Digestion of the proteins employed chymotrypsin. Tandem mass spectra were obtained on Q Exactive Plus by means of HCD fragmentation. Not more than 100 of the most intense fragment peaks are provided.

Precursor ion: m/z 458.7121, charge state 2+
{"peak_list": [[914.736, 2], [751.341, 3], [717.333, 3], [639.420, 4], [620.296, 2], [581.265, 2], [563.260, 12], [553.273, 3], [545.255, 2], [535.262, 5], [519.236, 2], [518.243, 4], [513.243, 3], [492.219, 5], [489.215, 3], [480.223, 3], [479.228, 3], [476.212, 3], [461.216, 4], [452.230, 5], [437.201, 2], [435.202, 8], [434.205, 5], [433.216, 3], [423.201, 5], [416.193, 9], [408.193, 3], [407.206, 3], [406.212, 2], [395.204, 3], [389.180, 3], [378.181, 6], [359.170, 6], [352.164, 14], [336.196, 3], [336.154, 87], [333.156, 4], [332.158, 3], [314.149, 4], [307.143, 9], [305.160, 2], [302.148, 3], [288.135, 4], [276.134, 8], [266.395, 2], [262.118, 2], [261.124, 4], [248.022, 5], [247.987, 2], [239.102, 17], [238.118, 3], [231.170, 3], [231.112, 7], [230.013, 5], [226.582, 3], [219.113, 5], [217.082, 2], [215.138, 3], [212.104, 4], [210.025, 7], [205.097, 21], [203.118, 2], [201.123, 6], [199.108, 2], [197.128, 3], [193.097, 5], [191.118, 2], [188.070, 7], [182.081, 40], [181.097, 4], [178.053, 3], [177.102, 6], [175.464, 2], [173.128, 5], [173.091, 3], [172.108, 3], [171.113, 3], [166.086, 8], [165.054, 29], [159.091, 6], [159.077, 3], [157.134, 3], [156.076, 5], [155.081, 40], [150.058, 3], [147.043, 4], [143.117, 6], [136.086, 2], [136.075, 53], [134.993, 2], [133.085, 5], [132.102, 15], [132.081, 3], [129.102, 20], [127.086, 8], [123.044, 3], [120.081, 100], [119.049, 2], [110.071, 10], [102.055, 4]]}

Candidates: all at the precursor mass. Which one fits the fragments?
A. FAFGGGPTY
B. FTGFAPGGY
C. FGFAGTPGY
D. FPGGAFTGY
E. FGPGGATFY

FGFAGTPGY, choice C. Matched b and y fragment ions: 5 for A, 2 for B, 9 for C, 4 for D and 5 for E.

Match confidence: very high
Ions assigned:
120.081 → imm F
336.154 → y3
136.075 → imm Y
155.081 → int(PG)
182.081 → y1
205.097 → b2
239.102 → y2
352.164 → b3
563.260 → b6-H2O
127.086 → int(PG-CO)
276.134 → int(GFA)
177.102 → a2
219.113 → int(FA)
423.201 → b4
452.230 → a5
181.097 → int(TP-H2O)
333.156 → int(GFAG)
717.333 → b8-H2O
171.113 → int(TP-CO)
395.204 → a4
480.223 → b5
159.077 → int(GT)
553.273 → a6
476.212 → y5-H2O
751.341 → y8-H2O
581.265 → b6
191.118 → int(FA-CO)
437.201 → y4
199.108 → int(TP)